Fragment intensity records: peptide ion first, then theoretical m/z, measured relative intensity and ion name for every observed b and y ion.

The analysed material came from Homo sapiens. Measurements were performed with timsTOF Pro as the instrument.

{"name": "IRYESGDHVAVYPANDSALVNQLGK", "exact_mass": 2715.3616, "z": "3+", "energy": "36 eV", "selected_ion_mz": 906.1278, "msms": {"1489.765": [7, "y14"], "1390.675": [13, "b12"], "1326.701": [13, "y13"], "1229.648": [8, "y12"], "1227.612": [6, "b11"], "1200.583": [11, "b22++"], "1158.611": [15, "y11"], "1136.553": [21, "b21++"], "1079.532": [8, "b20++"], "1078.043": [16, "y21++"], "1057.506": [14, "b9"], "1044.568": [7, "y10"], "1029.998": [25, "b19++"], "973.456": [8, "b18++"], "958.438": [22, "b8"], "937.937": [7, "b17++"], "929.541": [4, "y9"], "894.421": [23, "b16++"], "879.973": [24, "y17++"], "842.509": [11, "y8"], "836.908": [24, "b15++"], "821.379": [17, "b7"], "794.920": [7, "y15++"], "779.886": [12, "b14++"], "771.472": [16, "y7"], "745.386": [20, "y14++"], "744.367": [20, "b13++"], "695.841": [58, "b12++"], "663.854": [78, "y13++"], "658.388": [7, "y6"], "649.330": [8, "b5"], "615.328": [18, "y12++"], "614.309": [82, "b11++"], "564.775": [100, "b10++"], "562.298": [20, "b4"], "559.320": [49, "y5"], "529.257": [50, "b9++"], "479.723": [42, "b8++"], "445.277": [17, "y4"], "433.256": [10, "b3"], "317.218": [21, "y3"], "204.134": [36, "y2"]}}

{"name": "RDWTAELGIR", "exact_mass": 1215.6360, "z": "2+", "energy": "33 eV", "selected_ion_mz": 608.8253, "msms": {"1060.542": [40, "y9"], "945.515": [100, "y8"], "929.448": [51, "b8"], "872.426": [45, "b7"], "759.436": [50, "y7"], "759.342": [71, "b6"], "658.388": [36, "y6"], "630.299": [10, "b5"], "587.351": [78, "y5"], "458.309": [53, "y4"], "345.224": [56, "y3"], "272.135": [80, "b2"]}}

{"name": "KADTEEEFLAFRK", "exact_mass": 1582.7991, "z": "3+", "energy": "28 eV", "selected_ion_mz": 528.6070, "msms": {"1269.647": [14, "y10"], "1168.600": [11, "y9"], "1134.531": [17, "b10"], "1039.557": [13, "y8"], "950.410": [12, "b8"], "910.515": [20, "y7"], "803.342": [39, "b7"], "781.472": [35, "y6"], "728.359": [22, "y12++"], "692.841": [18, "y11++"], "674.299": [22, "b6"], "635.327": [26, "y10++"], "634.404": [100, "y5"], "584.803": [24, "y9++"], "545.257": [43, "b5"], "521.319": [100, "y4"], "475.709": [18, "b8++"], "450.282": [44, "y3"], "416.214": [10, "b4"], "391.240": [22, "y6++"], "317.705": [28, "y5++"], "315.166": [12, "b3"], "303.214": [14, "y2"], "261.163": [27, "y4++"]}}

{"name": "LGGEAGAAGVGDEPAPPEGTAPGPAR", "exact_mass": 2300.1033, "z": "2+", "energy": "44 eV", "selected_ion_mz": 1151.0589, "msms": {"1674.808": [20, "y18"], "1518.718": [8, "y16"], "1252.580": [9, "b15"], "1217.627": [27, "y13"], "1084.491": [44, "b13"], "1049.537": [73, "y11"], "955.448": [24, "b12"], "952.485": [43, "y10"], "855.432": [22, "y9"], "783.400": [55, "b10"], "726.389": [55, "y8"], "684.331": [49, "b9"], "669.368": [26, "y7"], "627.310": [60, "b8"], "568.320": [100, "y6"], "556.273": [97, "b7"], "497.283": [70, "y5"], "485.235": [53, "b6"], "428.214": [23, "b5"], "400.230": [40, "y4"]}}